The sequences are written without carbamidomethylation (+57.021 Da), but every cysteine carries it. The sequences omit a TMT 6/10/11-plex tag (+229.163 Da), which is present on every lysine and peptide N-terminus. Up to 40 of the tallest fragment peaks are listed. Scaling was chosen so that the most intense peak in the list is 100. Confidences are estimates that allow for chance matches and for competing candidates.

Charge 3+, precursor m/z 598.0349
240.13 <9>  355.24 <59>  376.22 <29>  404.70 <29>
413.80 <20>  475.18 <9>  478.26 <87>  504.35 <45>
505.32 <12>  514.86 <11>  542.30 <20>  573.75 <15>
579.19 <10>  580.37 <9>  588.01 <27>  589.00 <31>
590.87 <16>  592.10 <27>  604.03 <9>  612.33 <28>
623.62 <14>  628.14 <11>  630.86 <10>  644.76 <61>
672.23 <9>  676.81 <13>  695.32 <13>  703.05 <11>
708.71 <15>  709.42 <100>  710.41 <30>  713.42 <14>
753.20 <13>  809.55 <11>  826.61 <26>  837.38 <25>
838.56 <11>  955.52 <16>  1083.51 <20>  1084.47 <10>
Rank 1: ALVVTLEQPPNLLR
Assignment confidence: very strong, 99%
Calculated mass: 1791.0821 Da
Mass error: +0.4 ppm
Share of listed intensity explained: 56%
Cleavages seen: 6 of 13
Protein match: Eukaryotic translation initiation factor 4 gamma 1 (EIF4G1, Q04637)
Residues: 1530-1543
Organism: Homo sapiens
Precursor neutral mass: 1791.083 Da
Cleavage: one end was not made by the enzyme
Ions assigned:
240.13 <9>[?]  355.24 <59>[y6(2+)]  376.22 <29>[?]  404.70 <29>[?]
413.80 <20>[?]  475.18 <9>[?]  478.26 <87>[b7(2+)]  504.35 <45>[?]
505.32 <12>[?]  514.86 <11>[?]  542.30 <20>[b8(2+)]  573.75 <15>[?]
579.19 <10>[?]  580.37 <9>[?]  588.01 <27>[?]  589.00 <31>[?]
590.87 <16>[y10(2+) or b9(2+)]  592.10 <27>[parent-H2O(3+)]  604.03 <9>[?]  612.33 <28>[y5 or b4]
623.62 <14>[?]  628.14 <11>[?]  630.86 <10>[?]  644.76 <61>[?]
672.23 <9>[?]  676.81 <13>[?]  695.32 <13>[b5-H2O]  703.05 <11>[?]
708.71 <15>[?]  709.42 <100>[y6]  710.41 <30>[y6+i]  713.42 <14>[b5]
753.20 <13>[b12(2+)]  809.55 <11>[b13(2+)]  826.61 <26>[b6]  837.38 <25>[y7]
838.56 <11>[y7+i]  955.52 <16>[b7]  1083.51 <20>[b8]  1084.47 <10>[b8+i]

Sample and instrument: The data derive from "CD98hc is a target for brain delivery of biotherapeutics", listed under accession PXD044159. The material is from Homo sapiens. Enzyme used for proteolysis: trypsin. MS instrument: Orbitrap Fusion | fragmentation: CID. Fragment m/z values are accurate only to about 0.5.